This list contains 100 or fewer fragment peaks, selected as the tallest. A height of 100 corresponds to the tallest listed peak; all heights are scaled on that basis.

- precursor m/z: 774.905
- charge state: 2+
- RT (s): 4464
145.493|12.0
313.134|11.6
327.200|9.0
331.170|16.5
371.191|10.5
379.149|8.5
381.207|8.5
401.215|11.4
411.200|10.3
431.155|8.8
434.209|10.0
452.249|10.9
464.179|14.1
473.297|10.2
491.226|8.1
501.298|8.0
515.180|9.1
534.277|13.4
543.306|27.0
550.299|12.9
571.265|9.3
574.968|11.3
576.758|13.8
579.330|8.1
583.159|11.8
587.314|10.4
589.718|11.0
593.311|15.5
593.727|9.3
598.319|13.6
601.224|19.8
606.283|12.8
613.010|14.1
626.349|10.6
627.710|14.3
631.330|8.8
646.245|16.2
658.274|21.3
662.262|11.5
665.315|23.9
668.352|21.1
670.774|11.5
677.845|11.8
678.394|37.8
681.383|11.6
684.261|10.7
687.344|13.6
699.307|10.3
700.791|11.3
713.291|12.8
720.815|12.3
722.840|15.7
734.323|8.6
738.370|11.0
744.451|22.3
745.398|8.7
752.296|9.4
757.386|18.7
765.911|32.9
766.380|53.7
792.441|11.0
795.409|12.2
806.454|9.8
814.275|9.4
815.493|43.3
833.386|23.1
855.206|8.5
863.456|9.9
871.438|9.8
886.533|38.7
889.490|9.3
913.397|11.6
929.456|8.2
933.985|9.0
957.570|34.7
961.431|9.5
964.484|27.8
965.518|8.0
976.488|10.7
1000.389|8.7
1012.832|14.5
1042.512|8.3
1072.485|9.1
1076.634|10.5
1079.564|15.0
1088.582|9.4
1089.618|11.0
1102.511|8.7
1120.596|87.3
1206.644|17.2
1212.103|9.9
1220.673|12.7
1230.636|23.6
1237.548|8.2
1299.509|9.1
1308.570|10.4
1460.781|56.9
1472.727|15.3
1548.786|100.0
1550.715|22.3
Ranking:
1) SQNVM(+31.99)AAASIANIVK (0.40)
Peak assignments: int NIV 327.200, b4-H2O 411.200, b6-NH3 646.245, y7 744.451, parent-NH3^2+ 766.380, y8 815.493, y9 886.533, y10 957.570, y11 1120.596

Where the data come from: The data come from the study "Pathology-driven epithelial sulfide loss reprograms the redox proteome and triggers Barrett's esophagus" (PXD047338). The biological material was derived from Homo sapiens. Sample details: material: esophageal biopsy. Proteolysis: trypsin. The instrument in this experiment was timsTOF Pro 2.